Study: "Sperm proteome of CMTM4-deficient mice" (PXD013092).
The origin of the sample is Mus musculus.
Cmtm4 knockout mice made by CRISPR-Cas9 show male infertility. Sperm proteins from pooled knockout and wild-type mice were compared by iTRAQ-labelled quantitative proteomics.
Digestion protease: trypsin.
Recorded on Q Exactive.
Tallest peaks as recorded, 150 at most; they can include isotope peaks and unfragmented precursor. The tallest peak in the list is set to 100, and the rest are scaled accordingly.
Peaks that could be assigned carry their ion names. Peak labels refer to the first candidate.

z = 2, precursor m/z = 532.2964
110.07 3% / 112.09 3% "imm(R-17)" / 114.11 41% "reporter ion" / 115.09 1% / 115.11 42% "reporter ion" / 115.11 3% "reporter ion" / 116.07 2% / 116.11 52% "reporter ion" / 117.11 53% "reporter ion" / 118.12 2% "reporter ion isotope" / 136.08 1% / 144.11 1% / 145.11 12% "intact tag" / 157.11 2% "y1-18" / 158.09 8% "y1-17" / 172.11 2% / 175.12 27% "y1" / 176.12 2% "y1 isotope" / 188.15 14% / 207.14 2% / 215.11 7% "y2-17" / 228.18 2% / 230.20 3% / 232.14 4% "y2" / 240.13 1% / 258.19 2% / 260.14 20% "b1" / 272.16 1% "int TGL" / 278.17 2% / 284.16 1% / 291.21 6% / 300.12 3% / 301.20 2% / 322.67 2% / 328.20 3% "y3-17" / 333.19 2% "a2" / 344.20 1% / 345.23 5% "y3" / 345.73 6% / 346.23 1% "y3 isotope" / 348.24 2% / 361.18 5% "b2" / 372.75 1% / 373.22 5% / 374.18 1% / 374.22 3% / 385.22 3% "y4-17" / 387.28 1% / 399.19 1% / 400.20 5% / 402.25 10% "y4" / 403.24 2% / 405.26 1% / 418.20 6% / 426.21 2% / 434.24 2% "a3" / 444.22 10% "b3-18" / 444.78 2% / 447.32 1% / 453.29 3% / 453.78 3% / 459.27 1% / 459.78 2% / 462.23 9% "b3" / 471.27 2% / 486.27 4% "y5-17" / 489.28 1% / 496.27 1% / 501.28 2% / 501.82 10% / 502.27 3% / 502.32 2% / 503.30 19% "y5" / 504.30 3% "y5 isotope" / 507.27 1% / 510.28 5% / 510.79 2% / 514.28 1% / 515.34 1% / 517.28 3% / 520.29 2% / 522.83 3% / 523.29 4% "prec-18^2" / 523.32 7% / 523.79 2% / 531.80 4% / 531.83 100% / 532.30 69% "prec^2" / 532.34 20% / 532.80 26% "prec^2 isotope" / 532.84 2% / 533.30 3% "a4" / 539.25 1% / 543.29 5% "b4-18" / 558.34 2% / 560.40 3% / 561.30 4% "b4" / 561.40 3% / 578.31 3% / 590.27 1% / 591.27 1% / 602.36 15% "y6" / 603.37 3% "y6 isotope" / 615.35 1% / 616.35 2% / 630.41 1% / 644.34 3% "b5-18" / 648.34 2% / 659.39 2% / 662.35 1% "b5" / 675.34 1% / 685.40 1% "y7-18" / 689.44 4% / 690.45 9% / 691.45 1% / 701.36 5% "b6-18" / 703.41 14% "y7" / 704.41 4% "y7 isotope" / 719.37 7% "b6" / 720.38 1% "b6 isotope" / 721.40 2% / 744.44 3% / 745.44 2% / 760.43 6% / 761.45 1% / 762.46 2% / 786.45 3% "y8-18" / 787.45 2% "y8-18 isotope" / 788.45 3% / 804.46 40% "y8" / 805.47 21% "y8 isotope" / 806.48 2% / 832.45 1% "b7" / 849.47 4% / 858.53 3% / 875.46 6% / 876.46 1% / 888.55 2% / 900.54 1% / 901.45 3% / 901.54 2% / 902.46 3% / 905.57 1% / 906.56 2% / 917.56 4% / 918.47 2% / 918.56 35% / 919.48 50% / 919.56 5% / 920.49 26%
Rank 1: (+144.10)-DTTVTGLGR, near certain
Mods: an iTRAQ 4-plex tag on the N-terminus | Calculated mass: 1062.5791 Da | Matched intensity: 55% | Backbone bonds with an ion: 8 of 8 | Taxon: Mus musculus | Neutral mass: 1062.578 Da | Order not fixed by the main ion series: none